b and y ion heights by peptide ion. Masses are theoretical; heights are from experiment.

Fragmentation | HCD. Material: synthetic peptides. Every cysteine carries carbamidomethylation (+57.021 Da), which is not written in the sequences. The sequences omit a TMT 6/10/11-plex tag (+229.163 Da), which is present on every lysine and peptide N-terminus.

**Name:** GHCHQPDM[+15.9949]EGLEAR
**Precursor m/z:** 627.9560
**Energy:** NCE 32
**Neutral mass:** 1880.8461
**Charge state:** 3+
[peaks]
175.119, int 4 "y1"
246.156, int 21 "y2"
287.192, int 2 "b1"
361.174, int 33 "b4^2+"
375.199, int 2 "y3"
411.195, int 30 "y7^2+"
424.251, int 12 "b2"
425.203, int 100 "b5^2+"
517.235, int 22 "y9^2+"
531.243, int 6 "b7^2+"
545.304, int 11 "y5"
584.281, int 18 "b3"
604.761, int 3 "b8^2+"
674.347, int 5 "y6"
697.793, int 4 "b10^2+"
721.340, int 32 "b4"
818.856, int 7 "b12^2+"
821.382, int 12 "y7"
849.399, int 19 "b5"
936.409, int 5 "y8"
1033.462, int 55 "y9"
1161.521, int 2 "y10"
$$$$

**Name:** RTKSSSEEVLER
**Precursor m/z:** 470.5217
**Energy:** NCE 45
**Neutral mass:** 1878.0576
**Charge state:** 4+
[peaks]
175.119, int 100 "y1"
193.639, int 4 "b1^2+"
244.163, int 2 "b2^2+"
304.162, int 24 "y2"
311.208, int 2 "b4^3+"
340.219, int 2 "b5^3+"
386.271, int 3 "b1"
412.243, int 19 "b7^3+"
417.246, int 55 "y3"
422.792, int 1 "b3^2+"
455.258, int 32 "b8^3+"
487.319, int 20 "b2"
488.280, int 4 "b9^3+"
509.824, int 3 "b5^2+"
516.314, int 36 "y4"
553.340, int 6 "b6^2+"
617.861, int 22 "b7^2+"
645.357, int 17 "y5"
682.383, int 32 "b8^2+"
731.917, int 2 "b9^2+"
747.404, int 2 "y11^2+"
774.399, int 6 "y6"
861.431, int 4 "y7"
948.463, int 3 "y8"
1035.495, int 2 "y9"
$$$$

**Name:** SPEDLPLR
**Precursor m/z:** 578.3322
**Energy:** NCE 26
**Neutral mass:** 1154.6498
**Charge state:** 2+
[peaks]
175.119, int 21 "y1"
317.202, int 23 "b1"
385.256, int 6 "y3"
498.340, int 100 "y4"
543.298, int 6 "b3"
613.367, int 4 "y5"
658.325, int 99 "b4"
771.409, int 11 "b5"
839.462, int 7 "y7"
981.545, int 3 "b7"
$$$$

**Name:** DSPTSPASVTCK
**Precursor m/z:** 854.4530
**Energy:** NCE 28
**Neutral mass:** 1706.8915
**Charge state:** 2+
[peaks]
345.197, int 100 "b1"
376.276, int 32 "y1"
432.229, int 90 "b2"
496.276, int 4 "y7^2+"
529.282, int 2 "b3"
536.306, int 28 "y2"
539.792, int 1 "y8^2+"
630.330, int 23 "b4"
637.354, int 49 "y3"
638.842, int 13 "y10^2+"
682.358, int 9 "y11^2+"
717.362, int 70 "b5"
736.422, int 13 "y4"
814.414, int 2 "b6"
823.455, int 25 "y5"
885.452, int 15 "b7"
894.492, int 8 "y6"
972.484, int 12 "b8"
991.544, int 70 "y7"
1071.552, int 13 "b9"
1078.576, int 17 "y8"
1172.600, int 5 "b10"
1179.624, int 4 "y9"
1276.677, int 33 "y10"
1332.630, int 4 "b11"
1363.709, int 24 "y11"
$$$$

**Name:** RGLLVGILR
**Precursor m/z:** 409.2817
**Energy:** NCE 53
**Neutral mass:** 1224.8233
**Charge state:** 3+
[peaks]
175.119, int 100 "y1"
193.639, int 45 "b1^2+"
222.150, int 35 "b2^2+"
278.692, int 13 "b3^2+"
279.192, int 3 "y5^2+"
288.203, int 15 "y2"
335.234, int 9 "b4^2+"
335.734, int 2 "y6^2+"
384.768, int 2 "b5^2+"
386.271, int 13 "b1"
443.293, int 11 "b2"
458.309, int 20 "y4"
556.377, int 15 "b3"
557.377, int 12 "y5"
669.461, int 11 "b4"
670.461, int 5 "y6"
768.529, int 2 "b5"
825.551, int 2 "b6"
840.567, int 1 "y8"
$$$$

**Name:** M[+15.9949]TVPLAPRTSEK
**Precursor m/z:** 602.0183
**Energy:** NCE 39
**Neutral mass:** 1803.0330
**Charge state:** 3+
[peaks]
376.276, int 25 "y1"
377.206, int 5 "b1"
473.780, int 11 "y6^2+"
478.253, int 10 "b2"
505.318, int 7 "y2"
509.298, int 5 "y7^2+"
556.328, int 2 "b8^2+"
565.840, int 3 "y8^2+"
577.322, int 20 "b3"
592.350, int 23 "y3"
606.852, int 5 "b9^2+"
614.367, int 43 "y9^2+"
663.901, int 100 "y10^2+"
693.398, int 34 "y4"
714.425, int 24 "y11^2+"
787.459, int 6 "b5"
946.552, int 4 "y6"
1227.726, int 10 "y9"
1428.772, int 7 "b11"
$$$$

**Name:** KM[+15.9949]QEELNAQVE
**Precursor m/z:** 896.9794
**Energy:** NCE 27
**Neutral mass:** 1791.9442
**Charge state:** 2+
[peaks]
148.060, int 4 "y1"
247.129, int 6 "y2"
375.187, int 5 "y3"
446.225, int 2 "y4"
560.807, int 7 "b5^2+"
587.428, int 4 "b1"
617.349, int 10 "b6^2+"
674.371, int 27 "b7^2+"
709.889, int 36 "b8^2+"
773.919, int 100 "b9^2+"
823.453, int 67 "b10^2+"
991.565, int 1 "b4"
1120.607, int 2 "b5"
1233.691, int 2 "b6"
1347.734, int 2 "b7"
1418.771, int 2 "b8"
$$$$

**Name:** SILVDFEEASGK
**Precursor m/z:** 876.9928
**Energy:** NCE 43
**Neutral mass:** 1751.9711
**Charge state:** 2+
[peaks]
317.202, int 100 "b1"
376.276, int 21 "y1"
430.286, int 89 "b2"
433.297, int 26 "y2"
520.329, int 24 "y3"
543.370, int 71 "b3"
591.366, int 25 "y4"
642.439, int 20 "b4"
720.409, int 15 "y5"
757.466, int 45 "b5"
849.452, int 7 "y6"
904.534, int 7 "b6"
996.520, int 11 "y7"
1033.577, int 9 "b7"
1111.547, int 7 "y8"
1162.619, int 4 "b8"
1210.615, int 5 "y9"
1233.656, int 2 "b9"
1323.699, int 2 "y10"
1436.783, int 1 "y11"
$$$$